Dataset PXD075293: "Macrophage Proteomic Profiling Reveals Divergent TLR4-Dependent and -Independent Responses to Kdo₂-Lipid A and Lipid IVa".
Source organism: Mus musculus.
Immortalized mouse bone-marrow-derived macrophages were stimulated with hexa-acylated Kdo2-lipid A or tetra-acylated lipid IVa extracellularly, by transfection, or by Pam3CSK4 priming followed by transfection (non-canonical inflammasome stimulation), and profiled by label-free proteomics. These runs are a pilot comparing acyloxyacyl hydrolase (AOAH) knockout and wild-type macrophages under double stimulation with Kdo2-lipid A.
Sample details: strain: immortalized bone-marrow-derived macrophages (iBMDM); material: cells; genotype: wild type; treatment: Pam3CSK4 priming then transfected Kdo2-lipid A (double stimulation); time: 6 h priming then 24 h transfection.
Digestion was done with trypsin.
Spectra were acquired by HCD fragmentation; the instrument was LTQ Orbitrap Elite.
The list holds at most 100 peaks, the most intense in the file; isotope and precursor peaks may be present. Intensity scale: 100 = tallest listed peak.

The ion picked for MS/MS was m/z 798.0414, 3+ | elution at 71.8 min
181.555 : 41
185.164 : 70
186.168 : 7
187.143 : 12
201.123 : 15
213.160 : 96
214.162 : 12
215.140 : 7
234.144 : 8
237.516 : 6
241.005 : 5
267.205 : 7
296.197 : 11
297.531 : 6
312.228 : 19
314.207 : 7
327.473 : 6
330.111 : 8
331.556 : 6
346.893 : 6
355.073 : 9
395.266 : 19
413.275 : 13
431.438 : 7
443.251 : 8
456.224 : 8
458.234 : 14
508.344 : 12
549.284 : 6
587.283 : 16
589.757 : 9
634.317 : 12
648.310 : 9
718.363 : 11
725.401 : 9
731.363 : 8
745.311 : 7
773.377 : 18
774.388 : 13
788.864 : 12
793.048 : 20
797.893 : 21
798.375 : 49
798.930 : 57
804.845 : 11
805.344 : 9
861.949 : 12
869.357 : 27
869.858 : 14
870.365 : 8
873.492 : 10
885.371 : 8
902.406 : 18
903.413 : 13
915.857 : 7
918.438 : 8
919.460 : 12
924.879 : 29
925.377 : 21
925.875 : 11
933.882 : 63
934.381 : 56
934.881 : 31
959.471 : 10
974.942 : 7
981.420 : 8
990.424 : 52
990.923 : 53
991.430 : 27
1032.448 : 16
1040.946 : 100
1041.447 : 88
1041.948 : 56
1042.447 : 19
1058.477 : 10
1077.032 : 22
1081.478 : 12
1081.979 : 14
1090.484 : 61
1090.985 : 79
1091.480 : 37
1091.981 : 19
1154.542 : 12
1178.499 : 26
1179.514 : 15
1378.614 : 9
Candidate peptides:
1. VLVTIEEDDTVM[+15.9949]EESVESHSK	0.99
Modifications: oxidation on M12
Intensity explained: 73%
Cleavages seen: 12 of 20
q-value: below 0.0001
From protein: N-acetylneuraminate-9-phosphate synthase (Nans, Q99J77)
Position in protein: 335-355
Protein's organism: Mus musculus
Order not shown by the fragments: V1-L2, T10-V11, M12-E14, S15-V16, S18-H19, S20-K21
Assigned peaks: 234.144 -> y2, 458.234 -> y4, 587.283 -> y5, 773.377 -> y7, 1178.499 -> y10, 589.757 -> y10++, 1378.614 -> y12, 804.845 -> y14++, 869.357 -> y15++, 933.882 -> y16++, 990.424 -> y17++, 1040.946 -> y18++, 1090.484 -> y19++, 213.160 -> b2, 312.228 -> b3, 413.275 -> b4, 924.879 -> y16-H2O++, 981.420 -> y17-H2O++, 1058.477 -> y19-CH4SO++, 1081.478 -> y19-H2O++, 395.266 -> b4-H2O, 508.344 -> b5-H2O, 185.164 -> a2, 187.143 -> int. TI-CO, 201.123 -> int. VT, 215.140 -> int. TI, 296.197 -> int. LVT-H2O, 314.207 -> int. LVT, 443.251 -> int. VTIE, 186.168 -> a2 isotope, 214.162 -> b2 isotope, 774.388 -> y7 isotope, 805.344 -> y14++ isotope, 869.858 -> y15++ isotope, 870.365 -> y15++ 2nd isotope, 925.377 -> y16-H2O++ isotope, 925.875 -> y16-H2O++ 2nd isotope, 934.381 -> y16++ isotope, 934.881 -> y16++ 2nd isotope, 990.923 -> y17++ isotope, 991.430 -> y17++ 2nd isotope, 1041.447 -> y18++ isotope, 1041.948 -> y18++ 2nd isotope, 1042.447 -> y18++ 3rd isotope, 1081.979 -> y19-H2O++ isotope, 1090.985 -> y19++ isotope, 1091.480 -> y19++ 2nd isotope, 1091.981 -> y19++ 3rd isotope